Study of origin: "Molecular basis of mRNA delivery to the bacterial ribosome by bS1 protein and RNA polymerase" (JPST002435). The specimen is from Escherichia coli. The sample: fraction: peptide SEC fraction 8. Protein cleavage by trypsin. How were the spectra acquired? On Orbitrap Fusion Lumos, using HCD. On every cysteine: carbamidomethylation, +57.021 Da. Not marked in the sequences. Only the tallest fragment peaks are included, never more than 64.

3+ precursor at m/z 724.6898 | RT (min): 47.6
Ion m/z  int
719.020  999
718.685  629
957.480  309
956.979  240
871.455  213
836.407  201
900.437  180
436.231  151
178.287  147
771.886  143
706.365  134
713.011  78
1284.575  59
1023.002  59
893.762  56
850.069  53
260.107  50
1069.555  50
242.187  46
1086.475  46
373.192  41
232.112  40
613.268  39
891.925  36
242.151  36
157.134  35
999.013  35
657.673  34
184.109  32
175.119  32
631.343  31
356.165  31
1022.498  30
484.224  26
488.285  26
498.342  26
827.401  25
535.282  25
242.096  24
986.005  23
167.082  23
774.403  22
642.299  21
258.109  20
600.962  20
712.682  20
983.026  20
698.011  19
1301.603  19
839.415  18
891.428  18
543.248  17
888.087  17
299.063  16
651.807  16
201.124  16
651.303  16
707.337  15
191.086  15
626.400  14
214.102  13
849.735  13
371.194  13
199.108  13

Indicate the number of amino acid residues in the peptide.
The peptide has 18 residues.

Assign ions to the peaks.
ion	m/z
y1	175.12
y4	488.29
y5	631.34
y6	774.40
y7	871.46
y7^2	436.23
y9	1069.56
y9^2	535.28
y12^2	706.37
y13^2	771.89
y14^2	836.41
y15^2	900.44
y16^2	956.98
y17^2	1022.50
b2	260.11
b3	373.19
b11	1301.60
b11^2	651.30
y14-H2O^2	827.40
y15-H2O^2	891.43
y15-NH3^2	891.93
b2-H2O	242.10
b3-NH3	356.17
b4-NH3	484.22
b5-NH3	613.27
b9-NH3	1086.48
b9-H2O^2	543.25
b11-NH3	1284.58
b11-H2O^2	642.30
a2	232.11
p-H2O^3	718.69
p-NH3^3	719.02
int PT	199.11
int LQ	242.15
int QE	258.11
int LQE	371.19
b11^2 isotope	651.81
y16^2 isotope	957.48
y17^2 isotope	1023.00

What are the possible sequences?
QMLQEMGREPTPE(me)E(me)LAER
Confidence: 85%
Runners-up: another sequence or form (15%)